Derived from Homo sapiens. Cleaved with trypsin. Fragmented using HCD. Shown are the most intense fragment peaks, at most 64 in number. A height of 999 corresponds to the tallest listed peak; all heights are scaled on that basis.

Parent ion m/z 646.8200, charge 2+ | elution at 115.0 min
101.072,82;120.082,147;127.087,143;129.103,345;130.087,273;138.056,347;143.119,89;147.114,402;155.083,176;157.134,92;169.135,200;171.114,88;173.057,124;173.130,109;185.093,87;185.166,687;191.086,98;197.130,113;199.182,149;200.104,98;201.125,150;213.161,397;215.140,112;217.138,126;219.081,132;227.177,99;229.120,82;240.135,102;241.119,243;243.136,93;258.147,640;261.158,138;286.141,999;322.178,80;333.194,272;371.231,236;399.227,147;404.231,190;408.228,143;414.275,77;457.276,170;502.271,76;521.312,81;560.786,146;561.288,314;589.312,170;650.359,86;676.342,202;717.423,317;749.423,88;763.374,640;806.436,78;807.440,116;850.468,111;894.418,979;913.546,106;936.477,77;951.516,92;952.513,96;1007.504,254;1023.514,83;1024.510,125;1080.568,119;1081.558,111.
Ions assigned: y(1) +K 147.11, y(2) +W 333.19, y(3) +A 404.23, y(5) +GQ 589.31, y(6) +S 676.34, y(7) +S 763.37, y(8) +M 894.42, y(9) +I 1007.50, b(2) +N[+0.9840]G 173.06, b(3) +L 286.14, b(4) +I 399.23, y(1)-H2O 129.10, y(1)-NH3 130.09, a(3) 258.15, a(4) 371.23, internal GL-CO 143.12, internal GL 171.11, internal MS-CO 191.09, internal LI-CO 199.18, internal QA 200.10, internal MS 219.08, internal LI 227.18, Imm-Q 101.07
Leading candidate: N[+0.9840]GLIMSSGQAWK
Estimated confidence: 0.90
Theoretical neutral mass: 1291.6231 Da
Precursor mass error: +1.8 ppm
Cleavages seen: 9 of 11
From protein: Cytochrome P450 2J2 (CYP2J2, P51589)
Taxon: Homo sapiens
Precursor neutral mass: 1291.625 Da